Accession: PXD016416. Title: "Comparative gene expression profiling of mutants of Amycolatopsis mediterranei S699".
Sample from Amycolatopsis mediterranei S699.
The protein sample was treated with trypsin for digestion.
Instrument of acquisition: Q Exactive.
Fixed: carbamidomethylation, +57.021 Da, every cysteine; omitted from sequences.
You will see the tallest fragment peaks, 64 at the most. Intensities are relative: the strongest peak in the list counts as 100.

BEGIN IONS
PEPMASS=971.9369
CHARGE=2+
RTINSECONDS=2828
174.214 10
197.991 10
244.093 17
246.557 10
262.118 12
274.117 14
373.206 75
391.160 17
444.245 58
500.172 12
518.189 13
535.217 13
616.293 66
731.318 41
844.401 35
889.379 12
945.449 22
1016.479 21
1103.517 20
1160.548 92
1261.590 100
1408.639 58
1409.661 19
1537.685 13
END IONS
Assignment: GSFNEFTGSATIDGDAPEK [99%]
Modifications: none; Molecular formula: C83H123N21O33; Theoretical neutral mass: 1941.8592 Da; Precursor mass error: +0.0 ppm; Share of listed intensity explained: 90%; Bonds covered: 12 of 18; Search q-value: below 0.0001; Protein: YceI-like protein (RAM_22100, A0A9R0U9P0); Protein positions: 37-55; Measured neutral mass: 1941.859 Da
Peak labels: 373.206: y3 | 444.245: y4 | 616.293: y6 | 731.318: y7 | 844.401: y8 | 945.449: y9 | 1016.479: y10 | 1103.517: y11 | 1160.548: y12 | 1261.590: y13 | 1408.639: y14 | 1537.685: y15 | 535.217: b5 | 274.117: b3-H2O | 518.189: b5-NH3 | 244.093: int(NE) | 262.118: int(FN) | 391.160: int(FNE)